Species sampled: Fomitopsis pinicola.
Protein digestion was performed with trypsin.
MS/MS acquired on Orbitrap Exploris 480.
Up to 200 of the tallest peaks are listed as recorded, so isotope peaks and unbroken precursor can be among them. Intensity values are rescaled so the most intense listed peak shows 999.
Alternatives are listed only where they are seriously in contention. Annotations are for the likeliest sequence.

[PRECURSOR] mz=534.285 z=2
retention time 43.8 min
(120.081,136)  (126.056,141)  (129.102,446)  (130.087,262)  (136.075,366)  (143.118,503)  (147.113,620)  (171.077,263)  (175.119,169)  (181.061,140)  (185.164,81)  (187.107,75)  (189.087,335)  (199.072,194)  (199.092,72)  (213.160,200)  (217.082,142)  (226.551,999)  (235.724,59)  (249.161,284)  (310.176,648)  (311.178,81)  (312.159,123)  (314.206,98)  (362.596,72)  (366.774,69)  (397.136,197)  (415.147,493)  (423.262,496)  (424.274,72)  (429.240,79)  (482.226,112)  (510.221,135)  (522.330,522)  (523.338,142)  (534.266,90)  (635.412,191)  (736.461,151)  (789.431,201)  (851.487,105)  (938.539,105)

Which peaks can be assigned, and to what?
147.113 [y1 +K]; 310.176 [y2 +Y]; 423.262 [y3 +L]; 522.330 [y4 +V]; 635.412 [y5 +I]; 736.461 [y6 +T]; 851.487 [y7 +D]; 217.082 [b2 +ES]; 129.102 [y1-H2O]; 130.087 [y1-NH3]; 199.072 [b2-H2O]; 415.147 [b4-H2O]; 189.087 [a2]; 185.164 [int. IV-CO]; 213.160 [int. IV]; 314.206 [int. TIV]; 136.075 [Imm-Y]; 311.178 [y2 isotope]; 523.338 [y4 isotope]

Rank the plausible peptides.
ESDTIVLYK
Estimated confidence: confident
Runners-up: none

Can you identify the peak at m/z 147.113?
The peak at m/z 147.113 comes from y1, that is, the last residue (K), charge 1+.

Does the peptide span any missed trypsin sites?
Missed sites: 0.